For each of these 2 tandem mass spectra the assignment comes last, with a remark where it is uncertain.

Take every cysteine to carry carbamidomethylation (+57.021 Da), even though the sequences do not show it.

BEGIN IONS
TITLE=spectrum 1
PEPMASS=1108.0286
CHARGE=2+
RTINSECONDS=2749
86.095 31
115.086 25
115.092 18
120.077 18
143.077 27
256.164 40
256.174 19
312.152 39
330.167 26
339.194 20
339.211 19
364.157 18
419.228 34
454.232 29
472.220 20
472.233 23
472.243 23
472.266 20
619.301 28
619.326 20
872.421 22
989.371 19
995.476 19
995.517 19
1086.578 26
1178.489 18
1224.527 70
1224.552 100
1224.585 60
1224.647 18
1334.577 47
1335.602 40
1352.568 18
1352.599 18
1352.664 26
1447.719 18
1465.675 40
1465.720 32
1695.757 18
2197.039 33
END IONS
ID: (+43.01)-VITDFMLQGGDFTRGDGTGGK (confidence 0.35)
Ion assignments:
y(5)+ 419.23
y(10)+ 995.48
y(13)+ 1224.55
y(14)+ 1352.60
y(15)+ 1465.72
y(17)++ 872.42
b(2)+ 256.16
b(4)+ 472.24
b(5)+ 619.30
y(14)-H2O+ 1334.58
y(14)-NH3+ 1335.60
y(15)-H2O+ 1447.72
b(3)-H2O+ 339.19
b(4)-H2O+ 454.23
a(1)+ 115.09
imm(L/I) 86.10

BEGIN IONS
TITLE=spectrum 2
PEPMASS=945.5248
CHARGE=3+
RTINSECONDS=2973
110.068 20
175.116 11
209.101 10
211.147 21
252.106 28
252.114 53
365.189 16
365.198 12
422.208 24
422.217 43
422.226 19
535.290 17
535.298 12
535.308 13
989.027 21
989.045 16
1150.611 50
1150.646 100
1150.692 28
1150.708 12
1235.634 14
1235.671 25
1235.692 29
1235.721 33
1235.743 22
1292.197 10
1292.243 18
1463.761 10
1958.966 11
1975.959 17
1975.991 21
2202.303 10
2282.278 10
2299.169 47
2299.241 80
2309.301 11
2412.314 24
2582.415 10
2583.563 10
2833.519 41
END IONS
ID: (+43.01)-AHLGLPLLPTTTIGSFPQTTELRTAR (confidence 0.40)
Ion assignments:
y(1)+ 175.12
y(13)+ 1463.76
y(18)++ 989.03
y(21)++ 1150.65
y(23)++ 1235.69
y(24)++ 1292.24
b(2)+ 252.11
b(3)+ 365.19
b(4)+ 422.22
b(5)+ 535.30
y(21)-H2O+ 2282.28
b(23)-H2O++ 1235.67

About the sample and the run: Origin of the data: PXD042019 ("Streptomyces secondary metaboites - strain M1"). Sample species: Streptomyces globisporus. A Streptomyces globisporus isolate (strain M1) from the rhizosphere of a traditional medicinal plant was characterised as a source of antimicrobial secondary metabolites. Its intracellular proteome from mycelium of a three-day broth culture was profiled by a single label-free shotgun proteomics run. Conditions of this sample: strain: M1 (rhizosphere isolate); material: mycelium (intracellular proteins); time: 3 days; extract: tryptic/Lys-C peptides of TCA-precipitated protein. Digestion enzyme: trypsin. Acquisition instrument: TripleTOF 5600.